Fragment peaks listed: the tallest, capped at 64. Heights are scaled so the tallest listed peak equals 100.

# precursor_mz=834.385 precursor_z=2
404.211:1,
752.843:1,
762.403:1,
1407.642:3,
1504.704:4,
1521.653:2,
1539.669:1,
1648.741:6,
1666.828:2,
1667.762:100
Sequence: YPNC[Carbamidomethyl]EEITEKQEK
P(correct): 90%
Alternatives: none
Monoisotopic mass: 1666.7509 Da | Explained intensity: 92% | Bonds covered: 5 of 12 | Precursor neutral mass: 1666.755 Da | Stretches of unproven order: N3-I7, T8-K10, Q11-E12
Fragment ions:
y3: 404.211
y12 2+: 752.843
y6: 762.403
y11: 1407.642
y12: 1504.704
b12: 1521.653
precursor: 1667.762

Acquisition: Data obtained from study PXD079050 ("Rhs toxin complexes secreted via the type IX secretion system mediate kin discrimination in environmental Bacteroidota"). Sample species: Chryseobacterium nematophagum. Peptides were generated by digestion with trypsin. Note that the instrument was timsTOF HT.